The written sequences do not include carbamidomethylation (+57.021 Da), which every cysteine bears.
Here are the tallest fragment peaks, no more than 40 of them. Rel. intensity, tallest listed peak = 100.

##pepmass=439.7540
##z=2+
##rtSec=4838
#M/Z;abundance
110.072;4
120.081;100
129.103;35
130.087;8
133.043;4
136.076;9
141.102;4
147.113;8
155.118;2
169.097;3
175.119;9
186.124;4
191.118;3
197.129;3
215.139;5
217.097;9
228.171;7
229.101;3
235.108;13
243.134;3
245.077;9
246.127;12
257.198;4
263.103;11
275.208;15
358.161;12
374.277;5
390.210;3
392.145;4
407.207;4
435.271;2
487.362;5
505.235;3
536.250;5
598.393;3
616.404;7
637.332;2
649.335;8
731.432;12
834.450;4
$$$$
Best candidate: FDELVKK
Estimated probability: 99%
Modified residues: none; Molecular formula: C41H67N9O12; Theoretical neutral mass: 877.4909 Da; Mass error: +2.9 ppm; Backbone bonds with an ion: 6 of 6; Neutral mass: 877.493 Da; Termini: one end was not made by the enzyme; Residues the ladder does not order: none
Ions assigned: 120.081 imm. F; 129.103 y1-H2O+; 130.087 y1-NH3+; 147.113 y1+; 215.139 internal EL-CO; 228.171 internal VK; 235.108 a2+; 243.134 internal EL; 245.077 internal DE; 257.198 y2-H2O+; 263.103 b2+; 275.208 y2+; 358.161 internal DEL; 374.277 y3+; 392.145 b3+; 487.362 y4+; 505.235 b4+; 598.393 y5-H2O+; 616.404 y5+; 731.432 y6+

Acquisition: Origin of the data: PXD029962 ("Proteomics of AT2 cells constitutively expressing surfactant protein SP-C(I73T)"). Taxon: Mus musculus. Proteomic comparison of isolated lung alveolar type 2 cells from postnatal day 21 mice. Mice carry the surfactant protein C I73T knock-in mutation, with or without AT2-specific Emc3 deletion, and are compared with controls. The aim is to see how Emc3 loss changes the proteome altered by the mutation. Conditions of this sample: strain: C57BL/6J; material: isolated lung alveolar type 2 cells; genotype: wild type (WT/CreERT). The proteins were cleaved with trypsin. Note that the data were acquired on Q Exactive HF with HCD fragmentation.